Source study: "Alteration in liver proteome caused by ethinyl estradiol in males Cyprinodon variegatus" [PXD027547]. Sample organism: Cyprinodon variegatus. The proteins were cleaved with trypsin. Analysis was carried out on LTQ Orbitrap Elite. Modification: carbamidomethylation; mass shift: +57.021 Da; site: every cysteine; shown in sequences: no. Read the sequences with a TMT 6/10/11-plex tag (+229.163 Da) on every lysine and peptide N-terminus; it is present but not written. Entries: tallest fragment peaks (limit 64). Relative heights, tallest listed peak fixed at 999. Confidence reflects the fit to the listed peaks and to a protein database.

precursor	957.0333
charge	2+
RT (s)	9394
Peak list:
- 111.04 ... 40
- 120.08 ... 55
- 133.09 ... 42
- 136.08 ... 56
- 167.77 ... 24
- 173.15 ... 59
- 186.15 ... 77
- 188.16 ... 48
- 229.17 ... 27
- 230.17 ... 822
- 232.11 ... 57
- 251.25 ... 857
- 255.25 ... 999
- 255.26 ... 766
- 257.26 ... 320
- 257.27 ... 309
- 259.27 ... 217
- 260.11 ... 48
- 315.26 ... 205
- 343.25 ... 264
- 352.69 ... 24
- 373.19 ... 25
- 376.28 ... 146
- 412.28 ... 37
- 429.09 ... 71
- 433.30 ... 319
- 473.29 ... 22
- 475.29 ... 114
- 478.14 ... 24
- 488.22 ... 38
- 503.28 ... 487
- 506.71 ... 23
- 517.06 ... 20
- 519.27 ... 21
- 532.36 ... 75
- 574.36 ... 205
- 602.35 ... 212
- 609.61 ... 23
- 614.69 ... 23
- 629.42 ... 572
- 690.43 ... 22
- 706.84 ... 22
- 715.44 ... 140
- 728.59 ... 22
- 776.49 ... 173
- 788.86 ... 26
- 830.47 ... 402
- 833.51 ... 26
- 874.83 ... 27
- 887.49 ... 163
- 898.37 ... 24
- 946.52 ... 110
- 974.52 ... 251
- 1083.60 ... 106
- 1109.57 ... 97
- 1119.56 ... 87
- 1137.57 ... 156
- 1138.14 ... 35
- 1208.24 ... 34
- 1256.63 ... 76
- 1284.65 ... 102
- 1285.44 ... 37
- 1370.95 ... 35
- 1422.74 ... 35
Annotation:
120.08	imm F
136.08	imm Y
230.17	intact tag
232.11	internal CV-CO
260.11	internal CV
315.26	a1
343.25	b1
373.19	internal CVL
376.28	y1
433.30	y2
475.29	a2
488.22	internal CVLD
503.28	b2
532.36	y3
574.36	a3
602.35	b3
629.42	y4
715.44	b4
776.49	y5
830.47	b5
887.49	b6
946.52	a7
974.52	b7
1083.60	y8
1119.56	b8-H2O
1137.57	b8
1284.65	b9
Best candidate: LCVLDGSYFPVGK - 99%
Calculated monoisotopic mass: 1912.0534 Da
Precursor mass error: -0.7 ppm
Share of listed intensity explained: 54%
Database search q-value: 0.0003
Protein match: Sulfurtransferase (A0A3Q2CC19)
Species: Cyprinodon variegatus
Order not shown by the fragments: none